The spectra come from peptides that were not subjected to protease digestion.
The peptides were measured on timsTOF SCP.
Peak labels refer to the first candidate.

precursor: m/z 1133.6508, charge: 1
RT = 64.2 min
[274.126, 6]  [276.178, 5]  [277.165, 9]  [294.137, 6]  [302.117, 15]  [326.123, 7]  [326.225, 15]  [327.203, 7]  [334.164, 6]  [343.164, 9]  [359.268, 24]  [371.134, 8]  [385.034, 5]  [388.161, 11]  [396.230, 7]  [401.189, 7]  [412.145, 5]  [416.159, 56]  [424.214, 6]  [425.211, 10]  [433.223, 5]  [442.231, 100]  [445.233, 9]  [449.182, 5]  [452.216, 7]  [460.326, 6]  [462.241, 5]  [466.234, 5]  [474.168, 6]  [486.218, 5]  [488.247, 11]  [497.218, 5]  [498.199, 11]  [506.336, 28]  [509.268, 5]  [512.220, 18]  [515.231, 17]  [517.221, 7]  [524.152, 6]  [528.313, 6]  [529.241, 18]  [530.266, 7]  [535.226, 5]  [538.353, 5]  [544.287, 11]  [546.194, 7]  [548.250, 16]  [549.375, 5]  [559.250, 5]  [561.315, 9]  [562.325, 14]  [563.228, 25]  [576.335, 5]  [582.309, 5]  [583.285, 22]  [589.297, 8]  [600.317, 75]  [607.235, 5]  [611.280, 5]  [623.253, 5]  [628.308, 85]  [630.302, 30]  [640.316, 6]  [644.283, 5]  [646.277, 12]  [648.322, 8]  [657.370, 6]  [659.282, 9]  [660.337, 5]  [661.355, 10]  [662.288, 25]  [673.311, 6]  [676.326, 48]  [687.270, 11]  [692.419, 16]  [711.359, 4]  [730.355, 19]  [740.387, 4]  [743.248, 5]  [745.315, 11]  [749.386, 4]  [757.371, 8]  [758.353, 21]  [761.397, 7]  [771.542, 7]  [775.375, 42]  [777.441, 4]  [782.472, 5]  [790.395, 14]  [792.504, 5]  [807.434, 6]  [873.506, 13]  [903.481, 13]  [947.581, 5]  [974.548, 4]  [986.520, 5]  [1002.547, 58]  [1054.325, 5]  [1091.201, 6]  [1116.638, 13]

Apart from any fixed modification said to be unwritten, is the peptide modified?
No, nothing to report.

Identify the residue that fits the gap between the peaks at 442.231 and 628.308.
The two peaks differ by 186.077; this matches tryptophan (W), residue mass 186.079.

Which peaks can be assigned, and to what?
| m/z | ion |
|---|---|
| 359.268 | y3 |
| 506.336 | y4 |
| 692.419 | y5 |
| 807.434 | y6 |
| 327.203 | b3 |
| 442.231 | b4 |
| 628.308 | b5 |
| 775.375 | b6 |
| 903.481 | b7 |
| 1002.547 | b8 |
| 790.395 | y6-NH3 |
| 424.214 | b4-H2O |
| 425.211 | b4-NH3 |
| 611.280 | b5-NH3 |
| 757.371 | b6-H2O |
| 758.353 | b6-NH3 |
| 600.317 | a5 |
| 974.548 | a8 |
| 1116.638 | precursor-NH3 |
| 343.164 | internal IND |
| 416.159 | internal NDW |
| 449.182 | internal DWF |
| 529.241 | internal INDW |
| 561.315 | internal WFKV |
| 563.228 | internal NDWF |

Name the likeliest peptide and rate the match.
- VINDWFKVL (confidence 99%)

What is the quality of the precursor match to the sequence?
The error is +13.6 ppm, given a calculated m/z of 1133.6354.

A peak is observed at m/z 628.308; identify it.
m/z 628.308: b5, the first 5 residues (VINDW), charge 1+.